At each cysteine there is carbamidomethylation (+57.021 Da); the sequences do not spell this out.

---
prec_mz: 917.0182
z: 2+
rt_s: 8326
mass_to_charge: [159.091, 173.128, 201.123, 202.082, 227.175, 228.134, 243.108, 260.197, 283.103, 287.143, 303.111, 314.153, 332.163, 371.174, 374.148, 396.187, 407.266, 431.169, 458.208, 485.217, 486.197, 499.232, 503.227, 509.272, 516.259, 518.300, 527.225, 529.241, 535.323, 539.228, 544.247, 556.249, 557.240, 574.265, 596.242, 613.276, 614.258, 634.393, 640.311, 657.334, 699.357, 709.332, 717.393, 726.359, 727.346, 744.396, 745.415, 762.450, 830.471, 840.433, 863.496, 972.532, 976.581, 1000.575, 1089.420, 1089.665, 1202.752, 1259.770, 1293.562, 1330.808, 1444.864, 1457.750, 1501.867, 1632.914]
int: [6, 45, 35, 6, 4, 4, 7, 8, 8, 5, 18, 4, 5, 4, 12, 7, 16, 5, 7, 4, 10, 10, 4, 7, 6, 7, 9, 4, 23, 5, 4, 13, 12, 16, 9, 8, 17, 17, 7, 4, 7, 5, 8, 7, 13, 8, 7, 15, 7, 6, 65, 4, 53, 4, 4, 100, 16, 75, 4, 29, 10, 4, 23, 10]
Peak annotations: 260.20 y2 +LK | 407.27 y3 +F | 535.32 y4 +Q | 634.39 y5 +V | 762.45 y6 +Q | 863.50 y7 +T | 976.58 y8 +I | 1089.67 y9 +L | 1202.75 y10 +I | 1259.77 y11 +G | 1330.81 y12 +A | 1501.87 y14 +GN | 1632.91 y15 +M | 201.12 b2 +SI | 332.16 b3 +M | 503.23 b5 +GN | 574.27 b6 +A | 518.30 y4-NH3 | 314.15 b3-H2O | 371.17 b4-H2O | 485.22 b5-H2O | 486.20 b5-NH3 | 556.25 b6-H2O | 557.24 b6-NH3 | 613.28 b7-H2O | 614.26 b7-NH3 | 726.36 b8-H2O | 727.35 b8-NH3 | 840.43 b9-NH3 | 173.13 a2 | 227.18 int(IL) | 228.13 int(QV) | 243.11 int(GNA) | 303.11 int(MGN) | 374.15 int(MGNA)
Interpretation: SIMGNAGILITQVQFLK
Confidence: 0.99
Formula: C83H141N21O23S
Precursor mass error: -0.6 ppm
Bonds covered: 13 of 16
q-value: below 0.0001
From protein: Diaminopimelate decarboxylase (lysA, O67262)
Position in protein: 283-299
Species: Aquifex aeolicus
Measured neutral mass: 1832.022 Da

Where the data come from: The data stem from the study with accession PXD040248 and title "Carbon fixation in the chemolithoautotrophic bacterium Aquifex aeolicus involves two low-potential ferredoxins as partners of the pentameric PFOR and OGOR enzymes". Organism of origin: Aquifex aeolicus. Recorded for this sample: strain: VF5; material: cells; medium: SME mineral medium with H2/CO2 and thiosulfate; time: late exponential phase; extract: soluble fraction. Protein digestion was performed with trypsin. Mass spectrometer: Q Exactive. Fragmentation method: HCD.